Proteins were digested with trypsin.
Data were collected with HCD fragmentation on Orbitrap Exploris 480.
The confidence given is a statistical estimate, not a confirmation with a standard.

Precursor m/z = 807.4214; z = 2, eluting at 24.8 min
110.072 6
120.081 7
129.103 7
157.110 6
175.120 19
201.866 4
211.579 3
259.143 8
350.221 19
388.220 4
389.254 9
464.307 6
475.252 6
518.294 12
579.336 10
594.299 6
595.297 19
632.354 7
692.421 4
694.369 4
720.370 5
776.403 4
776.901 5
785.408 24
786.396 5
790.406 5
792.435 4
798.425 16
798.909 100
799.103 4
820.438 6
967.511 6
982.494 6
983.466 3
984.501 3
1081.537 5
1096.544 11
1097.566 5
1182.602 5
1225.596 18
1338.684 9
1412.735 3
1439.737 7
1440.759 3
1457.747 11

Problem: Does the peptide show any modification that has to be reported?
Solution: The answer is no.

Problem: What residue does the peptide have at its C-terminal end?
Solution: Residue: arginine (R).

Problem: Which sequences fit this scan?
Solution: RFQTVSTFEEITR (99%)

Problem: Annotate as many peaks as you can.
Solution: 175.12 -> y1, 389.25 -> y3, 518.29 -> y4, 982.49 -> y8, 1081.54 -> y9, 1182.60 -> y10, 1457.75 -> y12, 632.35 -> b5, 820.44 -> b7, 967.51 -> b8, 1096.54 -> b9, 1225.60 -> b10, 1338.68 -> b11, 1439.74 -> b12, 720.37 -> b12++, 157.11 -> y1-H2O, 259.14 -> y2-NH3, 776.40 -> y6-H2O, 475.25 -> b8-H2O++, 798.43 -> prec-H2O++, 798.91 -> prec-NH3++, 120.08 -> F immonium

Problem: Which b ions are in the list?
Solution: b5, b7, b8, b9, b10, b11 and b12.

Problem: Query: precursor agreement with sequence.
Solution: From the calculated m/z, 807.4177, an error of +4.5 ppm follows.

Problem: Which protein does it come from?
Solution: Large ribosomal subunit protein uL2 (rplB, A0A4P6HQK7, Solidesulfovibrio carbinolicus), residues 14 to 26.